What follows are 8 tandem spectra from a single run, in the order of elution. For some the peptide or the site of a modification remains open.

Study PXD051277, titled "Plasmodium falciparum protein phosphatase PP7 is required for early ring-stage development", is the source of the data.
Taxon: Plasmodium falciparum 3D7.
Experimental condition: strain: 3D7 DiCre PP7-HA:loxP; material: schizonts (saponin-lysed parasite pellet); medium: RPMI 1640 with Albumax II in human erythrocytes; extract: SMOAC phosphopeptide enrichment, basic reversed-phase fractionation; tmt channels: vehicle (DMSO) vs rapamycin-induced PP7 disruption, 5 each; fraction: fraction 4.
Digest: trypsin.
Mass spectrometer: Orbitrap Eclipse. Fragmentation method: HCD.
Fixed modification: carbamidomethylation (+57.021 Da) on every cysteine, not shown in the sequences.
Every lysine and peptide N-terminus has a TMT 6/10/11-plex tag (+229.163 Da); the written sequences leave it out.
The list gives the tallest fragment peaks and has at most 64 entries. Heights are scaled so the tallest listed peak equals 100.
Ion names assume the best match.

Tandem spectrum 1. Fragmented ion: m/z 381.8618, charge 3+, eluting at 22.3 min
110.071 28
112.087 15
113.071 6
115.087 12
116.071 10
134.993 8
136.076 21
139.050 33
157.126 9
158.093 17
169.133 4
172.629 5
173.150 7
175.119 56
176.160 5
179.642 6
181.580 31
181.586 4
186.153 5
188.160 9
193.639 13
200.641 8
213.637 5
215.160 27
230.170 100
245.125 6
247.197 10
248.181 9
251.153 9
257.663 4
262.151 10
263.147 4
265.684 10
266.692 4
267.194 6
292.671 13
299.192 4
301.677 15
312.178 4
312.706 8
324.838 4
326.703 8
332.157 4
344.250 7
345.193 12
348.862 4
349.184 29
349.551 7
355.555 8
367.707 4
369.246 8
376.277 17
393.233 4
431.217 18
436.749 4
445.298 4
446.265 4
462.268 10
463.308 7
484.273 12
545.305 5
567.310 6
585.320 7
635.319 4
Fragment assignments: 175.119 [y1], 262.151 [y2], 349.184 [y3], 462.268 [y4], 193.639 [b1(2+)], 251.153 [b2(2+)], 158.093 [y1-NH3], 245.125 [y2-NH3], 332.157 [y3-NH3], 545.305 [y5-H3PO4], 484.273 [b2-NH3], 292.671 [b3-H3PO4(2+)], 112.087 [imm. R-NH3], 230.170 [cleaved tag]
Call: RDT[Phospho]LSSR (prob. 95%)
Mods: phosphorylation on T3
Molecular formula: C40[13C]4H80N14[15N]O18P
Cleavages seen: 6 of 6
Organism: Plasmodium falciparum
Measured neutral mass: 1142.564 Da

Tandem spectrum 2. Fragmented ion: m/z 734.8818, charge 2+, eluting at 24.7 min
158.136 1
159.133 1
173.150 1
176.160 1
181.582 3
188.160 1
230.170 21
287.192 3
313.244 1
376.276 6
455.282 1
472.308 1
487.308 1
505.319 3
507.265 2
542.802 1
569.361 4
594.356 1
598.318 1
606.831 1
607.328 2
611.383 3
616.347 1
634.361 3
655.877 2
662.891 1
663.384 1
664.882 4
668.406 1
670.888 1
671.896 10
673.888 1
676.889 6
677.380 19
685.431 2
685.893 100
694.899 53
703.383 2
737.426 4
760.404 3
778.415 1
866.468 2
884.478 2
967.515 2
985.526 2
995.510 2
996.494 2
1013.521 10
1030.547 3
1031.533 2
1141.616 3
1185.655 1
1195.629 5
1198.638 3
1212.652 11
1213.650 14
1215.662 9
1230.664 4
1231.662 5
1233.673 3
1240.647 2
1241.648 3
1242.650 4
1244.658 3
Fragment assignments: 376.276 [y1], 505.319 [y2], 634.361 [y3], 287.192 [b1], 455.282 [b3], 611.383 [b4], 668.406 [b5], 487.308 [y2-H2O], 616.347 [y3-H2O], 703.383 [y4-H3PO4], 760.404 [y5-H3PO4], 542.802 [y8-H3PO4(2+)], 594.356 [b4-NH3], 737.426 [b6-H3PO4], 866.468 [b7-H3PO4], 995.510 [b8-H3PO4], 685.893 [precursor-H3PO4(2+)], 230.170 [cleaved tag]
Call: GPARGS[Phospho]EEK (prob. 98%)
Mods: phosphorylation on S6
Molecular formula: C53[13C]8H104N15[15N]2O22P
Cleavages seen: 7 of 8
Organism: Plasmodium falciparum
Measured neutral mass: 1467.749 Da

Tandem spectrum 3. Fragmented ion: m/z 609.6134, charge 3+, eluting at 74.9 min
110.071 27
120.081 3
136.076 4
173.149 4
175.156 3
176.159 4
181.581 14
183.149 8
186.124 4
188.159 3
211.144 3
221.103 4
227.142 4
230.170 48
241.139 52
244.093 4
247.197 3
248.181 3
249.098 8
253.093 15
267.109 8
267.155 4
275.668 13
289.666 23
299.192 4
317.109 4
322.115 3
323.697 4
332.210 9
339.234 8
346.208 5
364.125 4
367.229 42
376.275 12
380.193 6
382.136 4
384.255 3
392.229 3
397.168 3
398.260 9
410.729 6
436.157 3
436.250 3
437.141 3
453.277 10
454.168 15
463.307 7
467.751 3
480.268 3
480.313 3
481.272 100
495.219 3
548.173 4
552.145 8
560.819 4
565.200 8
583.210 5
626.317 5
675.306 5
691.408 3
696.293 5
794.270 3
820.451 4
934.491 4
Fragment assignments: none made
Call: unassigned
Measured neutral mass: 1825.818 Da

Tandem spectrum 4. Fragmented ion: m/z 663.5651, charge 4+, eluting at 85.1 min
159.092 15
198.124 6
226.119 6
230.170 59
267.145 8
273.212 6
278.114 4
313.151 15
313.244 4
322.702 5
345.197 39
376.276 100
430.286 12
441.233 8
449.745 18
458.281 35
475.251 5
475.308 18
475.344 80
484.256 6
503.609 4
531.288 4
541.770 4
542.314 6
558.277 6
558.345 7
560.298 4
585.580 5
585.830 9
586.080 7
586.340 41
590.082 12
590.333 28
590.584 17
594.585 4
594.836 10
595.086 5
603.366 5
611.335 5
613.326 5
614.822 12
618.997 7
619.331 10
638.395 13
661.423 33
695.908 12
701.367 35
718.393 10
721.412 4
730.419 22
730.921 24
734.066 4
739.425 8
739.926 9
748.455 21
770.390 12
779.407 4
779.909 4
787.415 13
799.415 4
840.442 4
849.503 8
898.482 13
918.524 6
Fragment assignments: none made
Call: not identified
Measured neutral mass: 2650.231 Da

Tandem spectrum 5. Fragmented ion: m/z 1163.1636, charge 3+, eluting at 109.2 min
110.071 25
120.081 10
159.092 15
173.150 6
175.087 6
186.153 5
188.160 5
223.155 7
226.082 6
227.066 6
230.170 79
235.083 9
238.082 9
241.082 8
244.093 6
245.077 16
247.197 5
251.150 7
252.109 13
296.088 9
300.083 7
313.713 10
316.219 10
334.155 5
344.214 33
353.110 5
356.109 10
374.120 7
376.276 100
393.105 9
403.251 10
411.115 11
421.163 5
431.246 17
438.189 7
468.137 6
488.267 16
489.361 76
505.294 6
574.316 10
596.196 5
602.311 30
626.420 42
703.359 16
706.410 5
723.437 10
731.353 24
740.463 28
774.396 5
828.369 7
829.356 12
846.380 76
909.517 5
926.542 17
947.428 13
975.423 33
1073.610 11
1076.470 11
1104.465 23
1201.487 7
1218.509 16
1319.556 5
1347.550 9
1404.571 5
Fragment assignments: none made
Call: no confident match
Measured neutral mass: 3486.469 Da

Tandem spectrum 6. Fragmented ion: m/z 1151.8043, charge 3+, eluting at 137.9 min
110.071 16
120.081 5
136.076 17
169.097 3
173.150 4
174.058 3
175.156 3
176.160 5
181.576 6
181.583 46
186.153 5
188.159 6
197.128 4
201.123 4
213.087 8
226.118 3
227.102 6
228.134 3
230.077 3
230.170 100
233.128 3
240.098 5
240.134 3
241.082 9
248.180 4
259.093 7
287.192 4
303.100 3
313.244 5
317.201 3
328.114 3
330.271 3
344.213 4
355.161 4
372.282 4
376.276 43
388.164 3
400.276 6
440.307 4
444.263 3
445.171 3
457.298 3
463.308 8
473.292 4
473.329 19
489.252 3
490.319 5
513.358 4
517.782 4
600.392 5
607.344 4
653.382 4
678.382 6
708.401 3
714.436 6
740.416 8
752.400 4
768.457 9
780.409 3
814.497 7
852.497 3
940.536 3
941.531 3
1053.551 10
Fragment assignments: none made
Call: no peptide assigned
Measured neutral mass: 3452.391 Da

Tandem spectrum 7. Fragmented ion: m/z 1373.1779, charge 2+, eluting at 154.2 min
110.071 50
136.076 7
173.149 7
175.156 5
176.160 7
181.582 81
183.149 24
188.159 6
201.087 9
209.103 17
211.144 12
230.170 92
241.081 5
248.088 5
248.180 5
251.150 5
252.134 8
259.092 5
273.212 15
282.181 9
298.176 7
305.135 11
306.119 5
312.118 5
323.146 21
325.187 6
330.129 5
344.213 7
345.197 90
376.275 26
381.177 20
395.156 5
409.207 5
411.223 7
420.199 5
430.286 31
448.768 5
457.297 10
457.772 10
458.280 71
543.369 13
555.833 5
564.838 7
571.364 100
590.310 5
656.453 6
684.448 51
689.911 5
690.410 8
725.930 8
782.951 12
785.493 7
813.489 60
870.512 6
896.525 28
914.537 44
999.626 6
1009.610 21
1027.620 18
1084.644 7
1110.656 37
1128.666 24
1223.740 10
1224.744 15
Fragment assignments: 248.088 [y2], 345.197 [b1], 458.280 [b2], 571.364 [b3], 684.448 [b4], 813.489 [b5], 914.537 [b6], 1027.620 [b7], 1128.666 [b8], 330.129 [y3-NH3], 896.525 [b6-H2O], 1009.610 [b7-H2O], 1110.656 [b8-H2O], 1223.740 [b9-H2O], 430.286 [a2], 543.369 [a3], 656.453 [a4], 785.493 [a5], 999.626 [a7], 183.149 [internal PI-CO], 201.087 [internal AE], 209.103 [internal HA], 211.144 [internal PI], 241.081 [internal EE-H2O], 251.150 [internal IH], 259.092 [internal EE], 282.181 [internal PIA], 323.146 [internal HAN], 325.187 [internal NPI], 411.223 [internal PIAE], 420.199 [internal HANP], 110.071 [imm. H], 230.170 [cleaved tag]
Call: DIIIETITIHANPIAEEES[Phospho]VDN (prob. 90%)
Mods: phosphorylation on S19
Molecular formula: C113[13C]4H191N27[15N]O45P
Cleavages seen: 9 of 21
Organism: Plasmodium falciparum
Measured neutral mass: 2744.341 Da

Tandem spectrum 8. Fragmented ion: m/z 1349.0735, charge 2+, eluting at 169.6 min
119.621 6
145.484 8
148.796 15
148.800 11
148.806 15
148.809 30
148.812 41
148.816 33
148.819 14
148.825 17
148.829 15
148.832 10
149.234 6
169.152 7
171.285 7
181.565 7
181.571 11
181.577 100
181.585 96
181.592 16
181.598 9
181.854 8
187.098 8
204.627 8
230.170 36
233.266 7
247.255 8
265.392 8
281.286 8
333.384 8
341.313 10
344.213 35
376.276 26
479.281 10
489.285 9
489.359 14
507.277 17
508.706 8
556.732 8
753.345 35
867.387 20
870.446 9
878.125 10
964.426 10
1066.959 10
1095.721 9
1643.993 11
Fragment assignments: none made
Call: not identified
Measured neutral mass: 2696.132 Da